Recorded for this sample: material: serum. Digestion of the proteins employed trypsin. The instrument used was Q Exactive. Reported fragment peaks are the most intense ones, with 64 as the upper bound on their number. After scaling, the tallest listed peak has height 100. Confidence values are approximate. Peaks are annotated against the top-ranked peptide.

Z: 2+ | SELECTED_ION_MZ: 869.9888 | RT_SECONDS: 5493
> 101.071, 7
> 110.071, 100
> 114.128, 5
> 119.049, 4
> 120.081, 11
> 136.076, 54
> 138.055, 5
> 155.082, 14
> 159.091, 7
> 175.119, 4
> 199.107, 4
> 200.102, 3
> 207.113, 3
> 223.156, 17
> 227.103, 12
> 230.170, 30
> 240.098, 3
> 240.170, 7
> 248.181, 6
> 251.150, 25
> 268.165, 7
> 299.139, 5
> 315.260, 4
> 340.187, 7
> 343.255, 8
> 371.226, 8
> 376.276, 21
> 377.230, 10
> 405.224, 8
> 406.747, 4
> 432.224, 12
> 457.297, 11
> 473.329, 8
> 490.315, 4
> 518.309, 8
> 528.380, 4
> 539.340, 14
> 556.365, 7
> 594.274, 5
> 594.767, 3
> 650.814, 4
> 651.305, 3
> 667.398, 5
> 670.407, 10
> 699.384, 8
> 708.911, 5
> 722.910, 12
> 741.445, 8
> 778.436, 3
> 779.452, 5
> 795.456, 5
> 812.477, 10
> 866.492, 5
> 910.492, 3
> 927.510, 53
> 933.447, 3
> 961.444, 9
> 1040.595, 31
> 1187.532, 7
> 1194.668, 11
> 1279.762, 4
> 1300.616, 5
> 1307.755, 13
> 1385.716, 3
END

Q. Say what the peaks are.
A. 432.224 = y3 +HLY; 699.384 = y6 +PGL; 343.255 = b1 +(tmt)-L; 457.297 = b2 +N; 556.365 = b3 +V; 670.407 = b4 +N; 741.445 = b5 +A; 812.477 = b6 +A; 927.510 = b7 +D; 1040.595 = b8 +L; 1194.668 = b10 +PG; 1307.755 = b11 +L; 722.910 = b12++ +H; 779.452 = b13++ +L; 539.340 = b3-NH3; 795.456 = b6-NH3; 910.492 = b7-NH3; 315.260 = a1; 1279.762 = a11; 155.082 = int PG; 223.156 = int LH-CO; 251.150 = int LH; 268.165 = int LPG; 405.224 = int PGLH; 518.309 = int PGLHL; 110.071 = H immonium; 136.076 = Y immonium; 230.170 = intact tag

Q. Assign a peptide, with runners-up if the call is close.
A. (tmt)-LNVNAADLPGLHLY (confidence 99%)

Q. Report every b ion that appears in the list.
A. b1, b2, b3, b4, b5, b6, b7, b8, b10, b11, b12 and b13.

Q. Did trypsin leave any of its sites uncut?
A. Zero.

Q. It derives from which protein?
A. C4a anaphylatoxin (LOC481722, A0A8P0PB17), residues 478 to 491 (shared; other genes: 1).

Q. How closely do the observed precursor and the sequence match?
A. With a calculated m/z of 869.9881, the error comes to +0.8 ppm.